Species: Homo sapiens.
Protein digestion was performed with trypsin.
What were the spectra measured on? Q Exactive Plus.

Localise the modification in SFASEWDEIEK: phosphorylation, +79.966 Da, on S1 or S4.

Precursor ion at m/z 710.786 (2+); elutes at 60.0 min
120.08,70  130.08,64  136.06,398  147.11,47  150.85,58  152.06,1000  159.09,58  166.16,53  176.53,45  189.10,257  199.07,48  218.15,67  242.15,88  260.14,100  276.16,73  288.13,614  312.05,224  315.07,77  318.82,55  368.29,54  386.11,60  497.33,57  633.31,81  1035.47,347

It is S1, and not S4, that fits b2+ at 315.07, b3+ at 386.11 and y8+ at 1035.47. Assigned site S1: S[Phospho]FASEWDEIEK.

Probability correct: 99%
What each peak is: 288.13 is b3-H3PO4+ | 1035.47 is y8+ | 633.31 is y5+ | 315.07 is b2+ | 276.16 is y2+ | 120.08 is imm F | 130.08 is y1-NH3+ | 386.11 is b3+ | 159.09 is imm W | 147.11 is y1+